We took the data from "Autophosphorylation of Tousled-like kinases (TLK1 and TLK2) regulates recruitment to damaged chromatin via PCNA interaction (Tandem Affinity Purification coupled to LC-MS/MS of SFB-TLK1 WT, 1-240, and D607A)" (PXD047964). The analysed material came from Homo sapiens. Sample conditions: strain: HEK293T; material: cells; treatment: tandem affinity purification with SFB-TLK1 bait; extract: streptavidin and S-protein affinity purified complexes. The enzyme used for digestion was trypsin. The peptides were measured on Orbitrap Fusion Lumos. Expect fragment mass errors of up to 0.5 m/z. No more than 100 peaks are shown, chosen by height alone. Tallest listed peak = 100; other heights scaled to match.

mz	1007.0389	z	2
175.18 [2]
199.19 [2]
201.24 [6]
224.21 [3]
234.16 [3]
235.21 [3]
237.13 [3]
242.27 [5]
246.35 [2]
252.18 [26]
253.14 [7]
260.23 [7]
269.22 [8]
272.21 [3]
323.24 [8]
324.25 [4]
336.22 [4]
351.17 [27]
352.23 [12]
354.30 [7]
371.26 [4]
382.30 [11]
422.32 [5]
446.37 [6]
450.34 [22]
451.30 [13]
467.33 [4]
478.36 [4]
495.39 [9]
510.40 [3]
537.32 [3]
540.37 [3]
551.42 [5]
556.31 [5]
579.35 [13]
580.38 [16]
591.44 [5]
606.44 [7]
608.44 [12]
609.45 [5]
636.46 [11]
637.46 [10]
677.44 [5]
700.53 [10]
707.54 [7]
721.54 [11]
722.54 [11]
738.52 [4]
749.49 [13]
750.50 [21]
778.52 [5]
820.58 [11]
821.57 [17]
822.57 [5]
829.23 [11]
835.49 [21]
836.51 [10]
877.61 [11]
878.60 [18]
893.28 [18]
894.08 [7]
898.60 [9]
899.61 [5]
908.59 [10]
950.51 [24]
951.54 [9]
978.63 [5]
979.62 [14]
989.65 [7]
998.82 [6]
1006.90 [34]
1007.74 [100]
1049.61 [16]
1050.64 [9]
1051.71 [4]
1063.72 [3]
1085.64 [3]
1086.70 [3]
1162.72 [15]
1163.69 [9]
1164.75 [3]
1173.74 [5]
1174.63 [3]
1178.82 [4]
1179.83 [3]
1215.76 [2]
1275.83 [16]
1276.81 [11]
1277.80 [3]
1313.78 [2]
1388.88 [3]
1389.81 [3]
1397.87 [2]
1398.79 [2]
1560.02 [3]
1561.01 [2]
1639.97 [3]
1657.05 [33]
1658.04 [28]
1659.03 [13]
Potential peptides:
1. DLKPGNILLVDGTAC[+57.0215]GEIK [99%]
Modifications: carbamidomethylation on C15; Molecular formula: C87H149N23O29S; Mass error: +1.0 ppm; Share of listed intensity explained: 35%; Protein match: Serine/threonine-protein kinase tousled-like 1 (TLK1, Q9UKI8); Termini: one end was not made by the enzyme
Peak assignments: a(2) at 201.24, y(2)-H2O at 242.27, y(2) at 260.23, y(3)-H2O at 371.26, y(4) at 446.37, y(5) at 606.44, b(6)-NH3 at 608.44, b(6)-NH3 isotope at 609.45, y(6) at 677.44, b(7)-NH3 at 721.54, b(7) at 738.52, y(7) at 778.52, y(16)²⁺ at 829.23, y(8) at 835.49, y(8) isotope at 836.51, b(17)²⁺ at 877.61, y(17)²⁺ at 893.28, y(9) at 950.51, y(9) isotope at 951.54, y(10) at 1049.61, y(10) isotope at 1050.64, b(10) at 1063.72, y(11) at 1162.72, y(11) isotope at 1163.69, b(11) at 1178.82, b(11) isotope at 1179.83, y(12) at 1275.83, y(12) isotope at 1276.81, y(13) at 1388.88, y(15) at 1560.02, y(15) isotope at 1561.01, y(16)-NH3 at 1639.97, y(16) at 1657.05, y(16) isotope at 1658.04